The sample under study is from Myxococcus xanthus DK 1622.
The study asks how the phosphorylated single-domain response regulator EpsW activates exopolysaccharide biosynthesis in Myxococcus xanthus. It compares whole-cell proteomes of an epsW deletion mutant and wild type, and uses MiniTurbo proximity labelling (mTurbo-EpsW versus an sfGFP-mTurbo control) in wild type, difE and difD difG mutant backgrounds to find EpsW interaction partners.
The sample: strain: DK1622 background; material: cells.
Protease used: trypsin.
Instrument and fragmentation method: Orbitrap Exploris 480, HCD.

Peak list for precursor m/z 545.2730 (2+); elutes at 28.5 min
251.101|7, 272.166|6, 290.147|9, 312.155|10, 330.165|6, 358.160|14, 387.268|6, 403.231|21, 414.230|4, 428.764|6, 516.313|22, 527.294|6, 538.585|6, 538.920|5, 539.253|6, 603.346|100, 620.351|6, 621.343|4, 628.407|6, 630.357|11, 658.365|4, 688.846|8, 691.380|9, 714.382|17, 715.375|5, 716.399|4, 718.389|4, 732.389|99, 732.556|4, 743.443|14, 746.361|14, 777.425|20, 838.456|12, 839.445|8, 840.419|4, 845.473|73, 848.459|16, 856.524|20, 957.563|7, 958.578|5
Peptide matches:
1) DELESLLDR (99%)
PTMs: none
Chemical formula: C45H76N12O19
Monoisotopic mass: 1088.5350 Da
Mass error: -3.2 ppm
Backbone bonds with an ion: 6 of 8
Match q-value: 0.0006
Protein match: Aspartate carbamoyltransferase catalytic subunit (pyrB, Q1D6L9)
Residues: 13-21
Neutral mass: 1088.531 Da
Assignments: {"y5": 603.346, "y6": 732.389, "y7": 845.473, "y4": 516.313, "y3": 403.231, "y6-H2O": 714.382, "b3": 358.160, "y2": 290.147, "a3": 330.165, "y7-H2O 2+": 414.230}